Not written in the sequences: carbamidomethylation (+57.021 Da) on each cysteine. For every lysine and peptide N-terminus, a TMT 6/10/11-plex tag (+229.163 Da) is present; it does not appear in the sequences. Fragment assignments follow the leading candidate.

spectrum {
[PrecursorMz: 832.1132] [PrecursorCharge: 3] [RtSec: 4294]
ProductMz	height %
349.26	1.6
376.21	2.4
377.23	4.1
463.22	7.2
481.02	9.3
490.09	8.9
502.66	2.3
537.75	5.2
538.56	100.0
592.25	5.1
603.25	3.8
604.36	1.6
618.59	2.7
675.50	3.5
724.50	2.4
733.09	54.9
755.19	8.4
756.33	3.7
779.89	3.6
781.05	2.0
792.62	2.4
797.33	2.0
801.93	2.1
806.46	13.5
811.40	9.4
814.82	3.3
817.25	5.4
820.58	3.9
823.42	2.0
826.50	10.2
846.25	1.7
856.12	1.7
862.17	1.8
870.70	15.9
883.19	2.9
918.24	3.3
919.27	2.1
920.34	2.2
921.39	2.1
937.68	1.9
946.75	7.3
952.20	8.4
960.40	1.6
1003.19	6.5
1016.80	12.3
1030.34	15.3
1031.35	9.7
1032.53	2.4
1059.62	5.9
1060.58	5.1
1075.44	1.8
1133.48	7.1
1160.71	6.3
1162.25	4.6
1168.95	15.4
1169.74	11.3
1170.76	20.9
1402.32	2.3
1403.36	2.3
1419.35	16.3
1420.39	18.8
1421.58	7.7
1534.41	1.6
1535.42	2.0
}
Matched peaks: {"538.56": "b5 2+", "733.09": "b8 2+", "1419.35": "y9", "870.70": "b10 2+", "1030.34": "y6", "806.46": "b9 2+", "1016.80": "b12 2+", "1031.35": "y6 iso1", "481.02": "b4 2+", "490.09": "b2", "755.19": "y4", "952.20": "b11 2+", "463.22": "y2", "592.25": "y3", "377.23": "b1", "603.25": "b3", "756.33": "y4 iso1", "675.50": "b7 2+", "883.19": "y5", "376.21": "y1", "797.33": "b9-H2O 2+", "1075.44": "b5", "604.36": "b3 iso1", "960.40": "b4", "1534.41": "y10"}
Proposed peptides:
  FLIKN[+0.9840]CNDFQYESK, probability 85%
  FLIKNCN[+0.9840]DFQYESK, probability 10%
PTMs: deamidation on N5; Monoisotopic mass: 2493.3182 Da; Bond coverage: 12 of 13; Protein match: 14-3-3 protein eta (Ywhah, P68510); Position in protein: 107-120; Protein's organism: Mus musculus

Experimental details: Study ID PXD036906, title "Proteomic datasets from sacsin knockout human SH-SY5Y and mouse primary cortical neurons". In terms of species, the sample is from Mus musculus. Cleaved with trypsin. Fragmentation technique: CID. Fragment masses are of low resolution, good to about 0.5 m/z.